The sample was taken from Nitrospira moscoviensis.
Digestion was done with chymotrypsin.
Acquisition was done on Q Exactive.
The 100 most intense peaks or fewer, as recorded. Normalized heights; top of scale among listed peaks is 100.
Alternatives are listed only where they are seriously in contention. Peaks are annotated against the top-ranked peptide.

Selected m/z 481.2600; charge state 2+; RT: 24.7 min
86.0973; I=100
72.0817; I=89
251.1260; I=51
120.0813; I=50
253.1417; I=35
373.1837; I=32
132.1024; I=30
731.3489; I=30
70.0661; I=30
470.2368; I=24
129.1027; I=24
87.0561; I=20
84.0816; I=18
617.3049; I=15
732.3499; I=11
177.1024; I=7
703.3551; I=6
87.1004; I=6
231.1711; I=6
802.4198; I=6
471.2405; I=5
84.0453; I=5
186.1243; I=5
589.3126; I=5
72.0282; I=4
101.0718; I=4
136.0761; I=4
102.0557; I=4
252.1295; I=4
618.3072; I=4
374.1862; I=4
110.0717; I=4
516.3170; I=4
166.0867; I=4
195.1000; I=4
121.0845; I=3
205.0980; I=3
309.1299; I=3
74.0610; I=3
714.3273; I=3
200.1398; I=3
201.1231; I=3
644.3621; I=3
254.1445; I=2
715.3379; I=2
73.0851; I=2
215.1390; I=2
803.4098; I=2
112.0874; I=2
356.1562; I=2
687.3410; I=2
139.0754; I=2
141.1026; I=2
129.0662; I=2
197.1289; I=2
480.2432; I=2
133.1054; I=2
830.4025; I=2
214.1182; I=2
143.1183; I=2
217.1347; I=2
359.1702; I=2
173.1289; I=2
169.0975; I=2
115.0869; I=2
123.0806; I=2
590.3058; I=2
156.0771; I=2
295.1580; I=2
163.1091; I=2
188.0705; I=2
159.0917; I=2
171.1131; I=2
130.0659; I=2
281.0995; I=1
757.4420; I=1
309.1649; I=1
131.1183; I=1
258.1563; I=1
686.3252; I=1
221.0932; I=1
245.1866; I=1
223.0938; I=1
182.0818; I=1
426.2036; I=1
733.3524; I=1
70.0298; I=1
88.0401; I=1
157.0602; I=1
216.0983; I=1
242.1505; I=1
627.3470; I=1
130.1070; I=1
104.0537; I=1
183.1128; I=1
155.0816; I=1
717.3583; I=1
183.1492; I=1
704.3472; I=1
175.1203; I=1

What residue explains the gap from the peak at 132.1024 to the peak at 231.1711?
gap=99.0687; residue=valine (V); residue mass=99.0684

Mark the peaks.
mz,ion
86.0973,L/I immonium
72.0817,V immonium
120.0813,F immonium
373.1837,b3
132.1024,y1
731.3489,b6
70.0661,P immonium
470.2368,b4
87.0561,N immonium
617.3049,b5
732.3499,b6 isotope
703.3551,a6
87.1004,L/I immonium isotope
231.1711,y2
471.2405,b4 isotope
186.1243,int. NV-CO
589.3126,a5
618.3072,b5 isotope
374.1862,b3 isotope
121.0845,F immonium isotope
74.0610,T immonium
714.3273,b6-NH3
73.0851,V immonium isotope
112.0874,R-NH3 immonium
356.1562,b3-NH3
687.3410,y6-NH3
133.1054,y1 isotope
214.1182,int. NV
359.1702,int. PFN
258.1563,b2
733.3524,b6 2nd isotope
88.0401,D immonium

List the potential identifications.
RTDPFNVL
Reliability: 99%
Other candidates: nothing close

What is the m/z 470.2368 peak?
m/z 470.2368 is identified as b4, representing the first 4 residues (RTDP), charge 1+.

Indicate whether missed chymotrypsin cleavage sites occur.
Missed after F5; count 1.

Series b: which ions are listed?
b2, b3, b4, b5 and b6.

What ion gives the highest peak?
At m/z 86.0973: L/I immonium, corresponding to the immonium ion of leucine or isoleucine.